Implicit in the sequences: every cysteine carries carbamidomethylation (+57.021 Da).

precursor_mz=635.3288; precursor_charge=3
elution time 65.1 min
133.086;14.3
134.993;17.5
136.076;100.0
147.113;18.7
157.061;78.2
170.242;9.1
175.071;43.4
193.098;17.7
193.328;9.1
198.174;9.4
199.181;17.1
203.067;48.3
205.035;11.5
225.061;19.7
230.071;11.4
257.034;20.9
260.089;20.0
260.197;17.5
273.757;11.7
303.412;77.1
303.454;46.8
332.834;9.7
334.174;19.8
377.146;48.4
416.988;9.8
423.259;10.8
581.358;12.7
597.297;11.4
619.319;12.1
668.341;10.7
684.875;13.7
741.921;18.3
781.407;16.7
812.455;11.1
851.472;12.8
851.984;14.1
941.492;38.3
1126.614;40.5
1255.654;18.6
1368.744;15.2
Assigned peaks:
147.113 → y1
260.197 → y2
423.259 → y3
812.455 → y6
941.492 → y7
1126.614 → y9
1255.654 → y10
1368.744 → y11
684.875 → y11^2
203.067 → b2
260.089 → b3
619.319 → y10-18^2
175.071 → a2
334.174 → internal-GYI
136.076 → immonium Y
Sequences that fit:
1) SDGYILEGKELEFYLK (0.99)
Mods: none
Molecular formula: C89H134N18O28
Monoisotopic mass: 1902.9615 Da
Intensity explained: 44%
Bonds covered: 10 of 15
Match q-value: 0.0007
Protein match: 40S ribosomal protein S8 (Dvir\GJ10625, B4M5R4)
Neutral mass: 1902.965 Da
Order taken from the database: S1-D2, Y4-I5, G8-K9, L11-F13

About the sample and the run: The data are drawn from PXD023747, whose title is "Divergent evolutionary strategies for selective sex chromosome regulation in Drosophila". organism=Drosophila virilis. Sample conditions: treatment: FLAG pull-down of MSL2vir-FLAG; extract: anti-FLAG affinity purification, on-bead tryptic digest. Proteolysis was carried out with trypsin. How were the spectra acquired? On Q Exactive HF, using HCD.